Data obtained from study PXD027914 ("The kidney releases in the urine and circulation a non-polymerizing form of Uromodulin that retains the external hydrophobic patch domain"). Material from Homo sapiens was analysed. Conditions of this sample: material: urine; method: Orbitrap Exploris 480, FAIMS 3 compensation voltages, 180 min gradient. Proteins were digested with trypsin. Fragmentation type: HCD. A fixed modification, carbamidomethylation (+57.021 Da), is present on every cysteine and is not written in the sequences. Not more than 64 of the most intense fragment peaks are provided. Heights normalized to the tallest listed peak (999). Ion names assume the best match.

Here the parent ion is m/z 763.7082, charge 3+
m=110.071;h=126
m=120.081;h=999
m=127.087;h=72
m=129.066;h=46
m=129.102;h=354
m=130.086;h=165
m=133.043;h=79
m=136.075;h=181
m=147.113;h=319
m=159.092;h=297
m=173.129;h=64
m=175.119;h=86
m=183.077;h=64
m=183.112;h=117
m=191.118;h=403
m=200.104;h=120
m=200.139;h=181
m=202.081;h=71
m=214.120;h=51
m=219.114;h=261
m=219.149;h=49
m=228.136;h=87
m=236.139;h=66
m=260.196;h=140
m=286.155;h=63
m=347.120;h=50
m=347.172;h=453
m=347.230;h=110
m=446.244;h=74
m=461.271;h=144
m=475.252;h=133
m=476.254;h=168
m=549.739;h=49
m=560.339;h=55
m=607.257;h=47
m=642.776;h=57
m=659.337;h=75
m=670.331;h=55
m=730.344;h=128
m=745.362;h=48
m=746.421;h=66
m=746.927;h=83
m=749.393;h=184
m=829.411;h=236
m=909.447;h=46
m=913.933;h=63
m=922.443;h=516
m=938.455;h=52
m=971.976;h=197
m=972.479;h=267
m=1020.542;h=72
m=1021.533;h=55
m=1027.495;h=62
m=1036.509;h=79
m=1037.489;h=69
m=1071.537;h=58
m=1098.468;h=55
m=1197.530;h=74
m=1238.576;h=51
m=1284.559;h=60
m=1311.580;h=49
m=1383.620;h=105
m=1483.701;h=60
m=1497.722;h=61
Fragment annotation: immonium F 120.081 | y1-H2O+ 129.102 | y1-NH3+ 130.086 | immonium C(cam) 133.043 | immonium Y 136.075 | y1+ 147.113 | immonium W 159.092 | a2+ 191.118 | int(AQ) 200.104 | int(QV-CO) 200.139 | int(NS) 202.081 | int(VN) 214.120 | b2+ 219.114 | int(QV) 228.136 | y2+ 260.196 | int(VW) 286.155 | int(WC) 347.120 | b3+ 347.172 | y3+ 347.230 | b4+ 446.244 | y4+ 461.271 | y5+ 560.339 | y13++ 749.393 | y14++ 829.411 | y15-NH3++ 913.933 | y15++ 922.443 | y16++ 971.976 | y16++ iso1 972.479 | y9+ 1020.542 | y17-NH3++ 1027.495 | y18++ 1071.537
Potential peptides:
1. FAQVWCGTYRPEYAVNSIK (0.99)
Modified residues: only the fixed ones | Chemical formula: C105H153N27O29S | Precursor error: -0.9 ppm | Cleavages seen: 12 of 18 | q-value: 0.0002 | Protein's organism: Homo sapiens | Neutral mass: 2288.103 Da | Termini: one end was not made by the enzyme